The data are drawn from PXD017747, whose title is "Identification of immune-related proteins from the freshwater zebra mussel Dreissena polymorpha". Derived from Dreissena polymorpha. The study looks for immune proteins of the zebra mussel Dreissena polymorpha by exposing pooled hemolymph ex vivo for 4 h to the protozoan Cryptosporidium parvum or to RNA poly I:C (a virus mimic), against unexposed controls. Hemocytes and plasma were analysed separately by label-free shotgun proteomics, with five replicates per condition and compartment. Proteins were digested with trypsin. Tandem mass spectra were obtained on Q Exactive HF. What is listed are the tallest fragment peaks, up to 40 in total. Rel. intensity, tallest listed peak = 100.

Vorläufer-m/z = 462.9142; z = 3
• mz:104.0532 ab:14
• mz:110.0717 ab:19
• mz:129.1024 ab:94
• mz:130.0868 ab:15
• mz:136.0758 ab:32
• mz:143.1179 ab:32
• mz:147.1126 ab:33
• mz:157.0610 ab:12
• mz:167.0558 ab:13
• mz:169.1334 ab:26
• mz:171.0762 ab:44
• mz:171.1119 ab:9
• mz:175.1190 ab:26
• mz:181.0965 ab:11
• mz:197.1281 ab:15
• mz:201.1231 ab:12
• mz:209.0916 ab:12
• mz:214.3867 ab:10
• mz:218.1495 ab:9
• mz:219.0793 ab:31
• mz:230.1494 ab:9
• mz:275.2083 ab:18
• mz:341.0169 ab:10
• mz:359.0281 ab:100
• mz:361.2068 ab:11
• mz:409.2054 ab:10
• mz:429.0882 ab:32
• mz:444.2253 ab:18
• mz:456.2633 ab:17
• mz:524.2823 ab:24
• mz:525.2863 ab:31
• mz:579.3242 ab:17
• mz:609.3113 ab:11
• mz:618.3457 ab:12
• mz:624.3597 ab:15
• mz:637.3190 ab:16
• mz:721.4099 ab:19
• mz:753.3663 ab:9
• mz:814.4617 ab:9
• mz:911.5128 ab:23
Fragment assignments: 104.0532 imm. M, 129.1024 y1-H2O+, 130.0868 y1-NH3+, 147.1126 y1+, 219.0793 a2+, 275.2083 y2+, 456.2633 y8++, 618.3457 y5+, 814.4617 y7+, 911.5128 y8+
Top hit: DMTKPPVDIDKK (confidence 90%)
Explained intensity: 30%
From protein: Uncharacterized protein (DPMN_083583, A0A9D3YCU6)
Position in protein: 306-317
Precursor neutral mass: 1385.721 Da
Order not fixed by the main ion series: D1-K4, P6-V7, D8-D10